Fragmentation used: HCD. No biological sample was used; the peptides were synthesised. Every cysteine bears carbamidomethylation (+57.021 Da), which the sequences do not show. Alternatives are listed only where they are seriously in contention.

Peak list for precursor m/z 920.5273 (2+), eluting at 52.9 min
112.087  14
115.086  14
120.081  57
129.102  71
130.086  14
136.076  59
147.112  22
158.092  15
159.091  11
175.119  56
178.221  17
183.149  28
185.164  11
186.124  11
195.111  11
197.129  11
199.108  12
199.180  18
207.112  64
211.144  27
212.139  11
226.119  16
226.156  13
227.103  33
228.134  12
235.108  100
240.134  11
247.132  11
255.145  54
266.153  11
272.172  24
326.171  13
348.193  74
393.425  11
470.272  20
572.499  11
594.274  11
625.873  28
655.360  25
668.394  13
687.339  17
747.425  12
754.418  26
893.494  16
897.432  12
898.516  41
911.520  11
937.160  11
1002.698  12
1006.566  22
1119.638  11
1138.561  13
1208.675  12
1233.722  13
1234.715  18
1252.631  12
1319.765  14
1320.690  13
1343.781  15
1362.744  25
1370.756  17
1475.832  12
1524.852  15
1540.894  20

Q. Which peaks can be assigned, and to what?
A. 175.119 is y1; 272.172 is y2; 470.272 is y4; 655.360 is y7; 754.418 is y8; 625.873 is y12²⁺; 235.108 is b2; 348.193 is b3; 158.092 is y1-NH3; 255.145 is y2-NH3; 893.494 is y9-NH3; 1006.566 is y10-NH3; 1233.722 is y12-NH3; 1362.744 is y13-NH3; 1475.832 is y14-NH3; 687.339 is b6-NH3; 207.112 is a2; 911.520 is precursor-H2O²⁺; 199.108 is PT internal; 226.119 is GAP internal; 228.134 is NL internal; 112.087 is Imm-R-NH3; 120.081 is Imm-F; 1234.715 is y12-NH3+i

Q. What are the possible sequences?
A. SFLIENLLRVGGAPTPR
Certainty: 0.99

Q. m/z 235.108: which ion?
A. That peak, m/z 235.108, is b2: the first 2 residues (SF), charge 1+.